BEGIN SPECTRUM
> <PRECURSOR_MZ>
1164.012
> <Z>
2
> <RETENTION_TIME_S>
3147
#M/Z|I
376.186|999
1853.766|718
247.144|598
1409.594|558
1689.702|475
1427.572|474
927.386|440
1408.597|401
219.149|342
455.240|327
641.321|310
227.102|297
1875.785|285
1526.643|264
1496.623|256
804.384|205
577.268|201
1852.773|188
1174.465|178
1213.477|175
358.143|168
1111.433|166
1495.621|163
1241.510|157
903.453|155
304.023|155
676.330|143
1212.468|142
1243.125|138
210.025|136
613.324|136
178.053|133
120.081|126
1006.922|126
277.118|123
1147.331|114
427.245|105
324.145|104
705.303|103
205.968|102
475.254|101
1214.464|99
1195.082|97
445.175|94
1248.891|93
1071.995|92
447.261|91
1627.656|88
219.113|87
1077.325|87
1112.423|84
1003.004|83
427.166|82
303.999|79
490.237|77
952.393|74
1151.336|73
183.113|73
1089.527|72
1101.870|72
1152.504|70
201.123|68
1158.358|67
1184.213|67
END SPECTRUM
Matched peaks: 490.237 y4 | 577.268 y5 | 676.330 y6 | 1111.433 y9 | 1212.468 y10 | 1408.597 y12 | 1495.621 y13 | 1852.773 y16 | 247.144 b2 | 376.186 b3 | 475.254 b4 | 219.149 a2 | 447.261 a4 | 358.143 int(PEM) | 445.175 int(PEMS) | 120.081 immonium F | 1213.477 y10 iso1 | 1409.594 y12 iso1 | 1496.623 y13 iso1
Interpretation: VFEVPEMSPVTC[Carbamidomethyl]C[Carbamidomethyl]DVSSNNR [secure, 99%]
Mods: carbamidomethylation on C12 and carbamidomethylation on C13
Chemical formula: C95H151N27O35S3
Calculated monoisotopic mass: 2326.0028 Da
Intensity explained: 40%
Measured neutral mass: 2326.009 Da
Residues whose order the peaks leave open: V1-F2, P5-M7, P9-V10, C12-D14, S17-R20

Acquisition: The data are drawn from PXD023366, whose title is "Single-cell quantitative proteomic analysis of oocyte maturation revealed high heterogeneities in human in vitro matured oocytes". The sample is from Homo sapiens. Single-cell label-free proteomics compared human oocytes at the germinal vesicle (immature) stage with metaphase II oocytes matured in vitro or in vivo, to describe protein changes during maturation and heterogeneity of in vitro matured oocytes. Several oocytes were often taken from the same donor. Recorded for this sample: material: oocyte (single cell); time: metaphase II; treatment: in vitro maturation. Cleavage enzyme: trypsin. The peptide ions were fragmented by HCD; the mass spectrometer was Q Exactive HF.